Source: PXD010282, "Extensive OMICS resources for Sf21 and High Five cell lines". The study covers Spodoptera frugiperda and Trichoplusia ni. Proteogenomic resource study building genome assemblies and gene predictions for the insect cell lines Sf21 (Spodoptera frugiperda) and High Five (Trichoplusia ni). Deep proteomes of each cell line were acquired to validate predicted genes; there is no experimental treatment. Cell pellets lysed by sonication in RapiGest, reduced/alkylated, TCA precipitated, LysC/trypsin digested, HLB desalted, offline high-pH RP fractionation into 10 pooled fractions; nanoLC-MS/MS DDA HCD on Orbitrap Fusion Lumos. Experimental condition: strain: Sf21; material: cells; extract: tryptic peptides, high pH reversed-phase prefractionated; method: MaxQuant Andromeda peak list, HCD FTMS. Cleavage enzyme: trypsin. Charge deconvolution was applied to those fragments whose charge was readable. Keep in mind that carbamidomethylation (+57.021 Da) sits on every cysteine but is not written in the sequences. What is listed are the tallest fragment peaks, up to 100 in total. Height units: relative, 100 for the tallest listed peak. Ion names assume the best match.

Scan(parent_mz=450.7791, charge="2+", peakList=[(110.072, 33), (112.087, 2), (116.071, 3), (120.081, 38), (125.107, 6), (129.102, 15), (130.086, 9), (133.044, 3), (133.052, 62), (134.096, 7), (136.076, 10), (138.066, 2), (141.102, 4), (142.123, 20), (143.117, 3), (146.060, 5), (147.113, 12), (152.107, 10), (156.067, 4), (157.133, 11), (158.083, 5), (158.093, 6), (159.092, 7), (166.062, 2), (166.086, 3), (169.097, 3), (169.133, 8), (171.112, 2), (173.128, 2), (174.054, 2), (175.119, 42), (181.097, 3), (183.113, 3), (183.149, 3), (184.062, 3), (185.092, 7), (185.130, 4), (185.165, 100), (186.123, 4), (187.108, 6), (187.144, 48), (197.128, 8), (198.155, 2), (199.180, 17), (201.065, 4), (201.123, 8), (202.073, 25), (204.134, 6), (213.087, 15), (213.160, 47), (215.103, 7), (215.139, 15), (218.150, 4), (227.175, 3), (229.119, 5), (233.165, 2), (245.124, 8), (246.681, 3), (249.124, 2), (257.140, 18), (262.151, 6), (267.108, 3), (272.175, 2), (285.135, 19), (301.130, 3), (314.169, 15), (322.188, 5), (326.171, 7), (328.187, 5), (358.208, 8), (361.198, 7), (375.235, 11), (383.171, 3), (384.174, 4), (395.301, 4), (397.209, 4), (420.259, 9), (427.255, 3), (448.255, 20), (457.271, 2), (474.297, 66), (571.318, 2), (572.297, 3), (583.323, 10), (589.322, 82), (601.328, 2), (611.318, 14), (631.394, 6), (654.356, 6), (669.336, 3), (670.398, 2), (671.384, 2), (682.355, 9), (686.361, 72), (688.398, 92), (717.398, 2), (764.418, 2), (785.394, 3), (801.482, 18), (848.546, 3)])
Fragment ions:
112.087: immonium R-NH3
158.093: y1-NH3
175.119: y1
185.165: a2
213.160: b2
245.124: y2-NH3
262.151: y2
314.169: int VDV
328.187: int LVD
358.208: y3-NH3
375.235: y3
427.255: b4
457.271: y4-NH3
571.318: y5-H2O
688.398: y6
801.482: y7
Top hit: VLVDVLSR (confident)
Chemical formula: C40H73N11O12
Precursor mass error: -0.4 ppm
Matched intensity: 29%
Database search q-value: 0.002
Neutral mass: 899.544 Da